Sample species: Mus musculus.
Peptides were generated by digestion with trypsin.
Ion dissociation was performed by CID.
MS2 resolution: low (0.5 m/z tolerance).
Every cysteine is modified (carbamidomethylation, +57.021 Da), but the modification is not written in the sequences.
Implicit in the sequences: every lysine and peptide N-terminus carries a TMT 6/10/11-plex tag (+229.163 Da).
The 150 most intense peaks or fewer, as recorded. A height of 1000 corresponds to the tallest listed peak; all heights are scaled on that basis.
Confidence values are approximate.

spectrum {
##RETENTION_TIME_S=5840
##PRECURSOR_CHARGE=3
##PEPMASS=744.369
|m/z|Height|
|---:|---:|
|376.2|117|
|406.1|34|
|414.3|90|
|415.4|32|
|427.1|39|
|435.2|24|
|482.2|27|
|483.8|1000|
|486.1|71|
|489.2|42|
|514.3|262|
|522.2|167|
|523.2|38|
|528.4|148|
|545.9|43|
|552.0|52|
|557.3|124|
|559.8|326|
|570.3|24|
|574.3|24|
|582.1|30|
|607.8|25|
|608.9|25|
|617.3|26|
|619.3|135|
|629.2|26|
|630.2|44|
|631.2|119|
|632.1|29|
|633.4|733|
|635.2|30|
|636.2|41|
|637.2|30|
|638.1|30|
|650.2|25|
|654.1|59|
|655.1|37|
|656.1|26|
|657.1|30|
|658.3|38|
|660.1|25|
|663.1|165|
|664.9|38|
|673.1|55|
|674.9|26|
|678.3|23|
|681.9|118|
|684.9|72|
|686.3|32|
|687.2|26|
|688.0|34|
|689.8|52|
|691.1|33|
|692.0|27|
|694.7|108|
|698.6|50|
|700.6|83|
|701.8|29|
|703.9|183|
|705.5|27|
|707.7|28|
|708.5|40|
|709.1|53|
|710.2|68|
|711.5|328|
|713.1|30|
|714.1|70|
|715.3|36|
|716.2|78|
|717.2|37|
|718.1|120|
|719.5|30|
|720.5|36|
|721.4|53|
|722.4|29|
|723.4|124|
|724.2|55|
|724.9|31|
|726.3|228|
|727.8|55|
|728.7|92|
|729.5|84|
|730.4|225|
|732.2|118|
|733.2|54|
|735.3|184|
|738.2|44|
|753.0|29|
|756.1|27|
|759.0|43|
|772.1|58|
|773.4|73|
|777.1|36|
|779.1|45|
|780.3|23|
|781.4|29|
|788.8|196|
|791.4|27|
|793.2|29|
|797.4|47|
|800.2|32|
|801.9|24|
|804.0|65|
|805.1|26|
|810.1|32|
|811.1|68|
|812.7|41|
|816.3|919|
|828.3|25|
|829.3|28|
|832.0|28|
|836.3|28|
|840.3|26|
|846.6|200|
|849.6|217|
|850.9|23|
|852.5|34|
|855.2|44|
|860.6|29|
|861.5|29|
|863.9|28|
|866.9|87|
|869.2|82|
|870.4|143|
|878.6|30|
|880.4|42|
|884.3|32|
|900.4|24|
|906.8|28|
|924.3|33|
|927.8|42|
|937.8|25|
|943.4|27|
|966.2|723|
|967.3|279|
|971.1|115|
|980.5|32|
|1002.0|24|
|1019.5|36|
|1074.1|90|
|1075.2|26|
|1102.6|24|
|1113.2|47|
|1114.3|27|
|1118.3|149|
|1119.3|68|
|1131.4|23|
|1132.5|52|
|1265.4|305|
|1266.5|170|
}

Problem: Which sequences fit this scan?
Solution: IGQPWCFFPPSYPSYR
Est. probability: 99%
Not ruled out: none

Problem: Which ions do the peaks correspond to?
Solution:
  522.2 y4
  869.2 y7 +PSY
  966.2 y8 +P
  483.8 y8^2
  1113.2 y9 +F
  557.3 y9^2
  631.2 y10^2 +F
  971.1 b6
  1118.3 b7 +F
  559.8 b7^2
  1265.4 b8 +F
  633.4 b8^2
  681.9 b9^2 +P
  730.4 b10^2 +P
  523.2 y4+i
  967.3 y8+i
  1114.3 y9+i
  1119.3 b7+i
  1266.5 b8+i

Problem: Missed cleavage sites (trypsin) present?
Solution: There are none.

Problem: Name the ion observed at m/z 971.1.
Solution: m/z 971.1 is b6: the first 6 residues (IGQPWC), charge 1+.

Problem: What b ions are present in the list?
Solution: b6, b7, b8, b9 and b10.